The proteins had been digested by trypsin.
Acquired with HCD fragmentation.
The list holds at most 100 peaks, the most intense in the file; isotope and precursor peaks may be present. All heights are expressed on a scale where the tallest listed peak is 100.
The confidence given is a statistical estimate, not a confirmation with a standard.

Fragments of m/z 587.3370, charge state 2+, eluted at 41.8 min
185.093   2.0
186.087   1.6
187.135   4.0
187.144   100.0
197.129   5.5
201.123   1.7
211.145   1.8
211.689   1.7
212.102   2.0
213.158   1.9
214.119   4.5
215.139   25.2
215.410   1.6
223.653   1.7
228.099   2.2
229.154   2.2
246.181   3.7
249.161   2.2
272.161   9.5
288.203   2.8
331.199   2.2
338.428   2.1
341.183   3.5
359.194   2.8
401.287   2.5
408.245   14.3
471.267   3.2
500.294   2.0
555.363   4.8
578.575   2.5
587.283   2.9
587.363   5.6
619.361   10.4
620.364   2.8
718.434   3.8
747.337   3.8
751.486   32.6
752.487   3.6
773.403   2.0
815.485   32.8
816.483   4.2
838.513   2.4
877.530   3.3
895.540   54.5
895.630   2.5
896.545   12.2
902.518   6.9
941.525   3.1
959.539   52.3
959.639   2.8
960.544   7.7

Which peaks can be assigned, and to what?
288.20 y2 +IR
401.29 y3 +L
619.36 y5 +AM[Oxidation]
718.43 y6 +V
815.49 y7 +P
408.25 y7 2+
902.52 y8 +S
959.54 y9 +G
215.14 b2 +TI
272.16 b3 +G
359.19 b4 +S
555.36 y5-CH4SO
751.49 y7-CH4SO
838.51 y8-CH4SO
895.54 y9-CH4SO
941.53 y9-H2O
471.27 y9-H2O 2+
197.13 b2-H2O
341.18 b4-H2O
187.14 a2
331.20 a4
185.09 int. SP
620.36 y5 M+1
752.49 y7-CH4SO M+1
816.48 y7 M+1
896.55 y9-CH4SO M+1
960.54 y9 M+1

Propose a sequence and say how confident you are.
TIGSPVAM[Oxidation]LIR - confident

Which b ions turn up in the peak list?
b2, b3 and b4.

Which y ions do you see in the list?
y2, y3, y5, y6, y7, y8 and y9.

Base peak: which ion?
The ion a2 gives the peak at m/z 187.144; it corresponds to the first 2 residues (TI), charge 1+, minus CO.

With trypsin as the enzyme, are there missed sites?
None present.